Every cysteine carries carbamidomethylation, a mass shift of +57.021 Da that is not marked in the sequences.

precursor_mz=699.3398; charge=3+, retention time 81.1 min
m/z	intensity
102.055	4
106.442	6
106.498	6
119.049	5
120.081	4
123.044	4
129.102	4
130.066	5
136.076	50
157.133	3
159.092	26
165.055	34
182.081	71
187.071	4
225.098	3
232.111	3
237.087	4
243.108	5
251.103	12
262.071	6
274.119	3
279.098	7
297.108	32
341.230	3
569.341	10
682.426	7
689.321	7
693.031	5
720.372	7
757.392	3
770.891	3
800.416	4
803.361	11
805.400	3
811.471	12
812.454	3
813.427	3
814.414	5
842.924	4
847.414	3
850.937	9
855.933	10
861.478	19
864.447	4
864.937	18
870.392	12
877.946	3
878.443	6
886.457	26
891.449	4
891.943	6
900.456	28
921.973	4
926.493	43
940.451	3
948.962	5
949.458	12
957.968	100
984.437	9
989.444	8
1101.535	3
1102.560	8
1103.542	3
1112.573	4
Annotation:
ion	m/z
b(17)++	957.968
y(1)	182.081
imm Y	136.076
b(8)	926.493
y(2)	297.108
b(16)++	900.456
imm W	159.092
b(15)++	864.937
b(7)	811.471
b(17)-NH3++	949.458
y(8)	870.392
b(5)	569.341
b(15)-H2O++	855.933
y(9)	984.437
b(6)	682.426
y(2)-H2O	279.098
b(12)++	720.372
b(16)-NH3++	891.943
b(14)++	814.414
b(17)-H2O++	948.962
b(16)-H2O++	891.449
imm E	102.055
b(9)	1112.573
internal AD	187.071
b(3)	341.230
b(14)-H2O++	805.400
a(2)	157.133
b(13)++	770.891
Proposed peptides: {"ALRVELEDWNGRTSTADY": "99%"}
Formula: C90H138N26O32 | Calculated mass: 2094.9970 Da | Mass error: +0.2 ppm | Backbone bonds with an ion: 13 of 17 | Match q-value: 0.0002 | Protein match: Fibrinogen gamma chain (FGG, P02679) | Location: 271-288 | Measured neutral mass: 2094.998 Da | Order not shown by the fragments: A1-R3, V4-E5, G11-R12

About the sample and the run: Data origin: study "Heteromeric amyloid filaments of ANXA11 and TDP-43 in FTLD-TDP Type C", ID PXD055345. Sample species: Homo sapiens. The protein sample was treated with chymotrypsin for digestion. Run on Q Exactive Plus, fragmented with HCD.